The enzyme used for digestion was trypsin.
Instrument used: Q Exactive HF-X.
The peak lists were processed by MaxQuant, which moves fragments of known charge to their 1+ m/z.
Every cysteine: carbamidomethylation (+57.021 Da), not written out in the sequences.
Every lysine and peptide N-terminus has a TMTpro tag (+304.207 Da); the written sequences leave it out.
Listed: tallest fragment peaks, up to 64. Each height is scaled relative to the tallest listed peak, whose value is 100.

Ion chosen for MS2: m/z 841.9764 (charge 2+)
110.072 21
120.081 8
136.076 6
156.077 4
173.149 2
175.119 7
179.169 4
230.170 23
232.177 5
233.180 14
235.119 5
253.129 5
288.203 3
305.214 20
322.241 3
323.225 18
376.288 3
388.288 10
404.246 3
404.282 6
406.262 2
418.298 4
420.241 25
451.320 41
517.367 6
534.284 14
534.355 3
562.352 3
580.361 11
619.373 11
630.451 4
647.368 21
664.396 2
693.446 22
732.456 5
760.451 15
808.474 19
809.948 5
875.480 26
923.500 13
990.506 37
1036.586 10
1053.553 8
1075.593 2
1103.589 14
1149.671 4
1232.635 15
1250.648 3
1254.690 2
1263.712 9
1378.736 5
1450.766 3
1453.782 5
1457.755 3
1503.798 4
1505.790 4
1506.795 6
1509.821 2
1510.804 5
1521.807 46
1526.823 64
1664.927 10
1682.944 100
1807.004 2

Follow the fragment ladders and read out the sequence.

Charge 2+ and m/z 841.9764 put the neutral mass of the precursor at 1681.938 Da.

y ladder, starting at 19.018 for water plus a proton, read from the C-terminus:
y1 451.320: +432.302 = K(+304.21)
y2 580.361: +129.041 = possibly E
y3 693.446: +113.085 = L/I
y4 808.474: +115.028 = D
y5 923.500: +115.026 = D
y6 1036.586: +113.086 = L/I
y7 1149.671: +113.085 = L/I
y8 1263.712: +114.041 = N
From: last y ion; to: whole peptide (MH+); difference: 419.23 = D with the terminal +304.21

Beginning at a proton (1.007), read the b ions from the N-terminus:
b1 420.241: +419.234 = D with the terminal +304.21
b2 534.284: +114.043 = N
b3 647.368: +113.084 = L/I
b4 760.451: +113.083 = L/I
b5 875.480: +115.029 = D
b6 990.506: +115.026 = D
b7 1103.589: +113.083 = L/I
b8 1232.635: +129.046 = possibly E
Final b -> MH+ less water: 432.30 = K(+304.21)

Partial sequence: DNLLDDL(129.046 Da)K. Mass does not tell L from I, so L stands for either.

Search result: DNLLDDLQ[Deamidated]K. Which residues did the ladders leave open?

The gap of 129.046 is Q[Deamidated], calculated 129.043.
The peptide's calculated mass is 1681.938 Da.

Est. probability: 99%
Fragment matches: 305.214 is intact tag | 420.241 is b1 | 451.320 is y1 | 534.284 is b2 | 562.352 is y2-H2O | 580.361 is y2 | 619.373 is a3 | 647.368 is b3 | 693.446 is y3 | 732.456 is a4 | 760.451 is b4 | 808.474 is y4 | 875.480 is b5 | 923.500 is y5 | 990.506 is b6 | 1036.586 is y6 | 1075.593 is a7 | 1103.589 is b7 | 1149.671 is y7 | 1232.635 is b8 | 1263.712 is y8 | 1682.944 is parent